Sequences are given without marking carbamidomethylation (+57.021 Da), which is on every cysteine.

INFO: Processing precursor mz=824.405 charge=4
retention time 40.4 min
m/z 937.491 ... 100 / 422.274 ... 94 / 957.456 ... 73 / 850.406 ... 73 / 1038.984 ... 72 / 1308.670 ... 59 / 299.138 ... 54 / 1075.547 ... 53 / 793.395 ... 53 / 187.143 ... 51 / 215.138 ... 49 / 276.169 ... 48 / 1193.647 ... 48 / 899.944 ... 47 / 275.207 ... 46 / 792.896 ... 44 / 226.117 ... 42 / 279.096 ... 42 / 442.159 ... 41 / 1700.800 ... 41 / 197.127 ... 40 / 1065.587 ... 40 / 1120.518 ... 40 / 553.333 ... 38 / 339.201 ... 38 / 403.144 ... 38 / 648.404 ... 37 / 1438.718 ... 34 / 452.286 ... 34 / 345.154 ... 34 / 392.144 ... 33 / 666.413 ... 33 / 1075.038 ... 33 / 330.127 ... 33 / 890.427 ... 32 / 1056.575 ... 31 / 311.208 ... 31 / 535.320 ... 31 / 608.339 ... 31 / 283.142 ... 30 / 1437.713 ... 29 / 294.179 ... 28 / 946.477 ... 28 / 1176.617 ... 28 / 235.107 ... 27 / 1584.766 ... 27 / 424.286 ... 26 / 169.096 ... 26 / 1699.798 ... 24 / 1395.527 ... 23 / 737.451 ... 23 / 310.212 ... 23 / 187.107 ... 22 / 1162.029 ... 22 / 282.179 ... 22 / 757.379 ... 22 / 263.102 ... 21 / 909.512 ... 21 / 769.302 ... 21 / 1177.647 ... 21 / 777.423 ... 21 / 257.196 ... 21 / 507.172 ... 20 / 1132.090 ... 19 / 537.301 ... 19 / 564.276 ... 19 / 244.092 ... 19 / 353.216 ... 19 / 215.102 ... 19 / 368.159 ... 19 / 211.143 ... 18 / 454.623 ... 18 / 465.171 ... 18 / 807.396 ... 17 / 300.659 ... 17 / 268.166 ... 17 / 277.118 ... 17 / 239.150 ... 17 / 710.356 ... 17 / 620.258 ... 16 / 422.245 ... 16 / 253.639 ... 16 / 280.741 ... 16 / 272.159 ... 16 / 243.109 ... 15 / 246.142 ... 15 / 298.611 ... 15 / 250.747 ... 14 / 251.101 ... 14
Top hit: LTLGPAIANGFYYDVDFEDQKISEADFKK
Confidence: confident
Other candidates: nothing close
Modified residues: none | Intensity explained: 71% | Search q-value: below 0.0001 | Protein match: Threonine--tRNA ligase (thrS, A5FP01) | Location: 92-120 | Observed mass: 3293.591 Da | Stretches of unproven order: L1-T2, L3-A6, N9-F11, I22-E24
Fragment assignments:
  275.207 y(2)
  422.274 y(3)
  537.301 y(4)
  608.339 y(5)
  937.491 y(8)
  1065.587 y(9)
  1193.647 y(10)
  1308.670 y(11)
  1437.713 y(12)
  1584.766 y(13)
  792.896 y(13)²⁺
  1699.798 y(14)
  850.406 y(14)²⁺
  899.944 y(15)²⁺
  957.456 y(16)²⁺
  1038.984 y(17)²⁺
  1120.518 y(18)²⁺
  215.138 b(2)
  553.333 b(6)
  666.413 b(7)
  737.451 b(8)
  257.196 y(2)-H2O
  1176.617 y(10)-NH3
  710.356 y(12)-H2O²⁺
  197.127 b(2)-H2O
  310.212 b(3)-H2O
  535.320 b(6)-H2O
  648.404 b(7)-H2O
  187.143 a(2)
  169.096 int. PA
  187.107 int. DV-CO
  215.102 int. DV
  226.117 int. GPA
  235.107 int. DF-CO
  243.109 int. ANG
  244.092 int. DQ
  251.101 int. YD-CO
  263.102 int. DF
  268.166 int. LGP
  272.159 int. TLG
  276.169 int. FK
  277.118 int. FE
  279.096 int. YD
  282.179 int. PAI
  330.127 int. DVD
  339.201 int. LGPA
  353.216 int. PAIA
  368.159 int. GFY
  392.144 int. DFE
  403.144 int. SEAD
  442.159 int. YYD
  507.172 int. DFED
  793.395 y(13)²⁺ isotope
  1438.718 y(12) isotope
  1700.800 y(14) isotope

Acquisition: The sample was prepared from Flavobacterium johnsoniae UW101. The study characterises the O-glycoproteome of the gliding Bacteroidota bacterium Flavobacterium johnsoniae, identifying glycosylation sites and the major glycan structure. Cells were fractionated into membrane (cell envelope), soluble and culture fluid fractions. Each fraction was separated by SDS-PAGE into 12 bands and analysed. Sample conditions: strain: UW101; material: soluble fraction; extract: SDS-PAGE gel bands, trypsin digest. Digestion: trypsin. Instrument used: Orbitrap Fusion Lumos.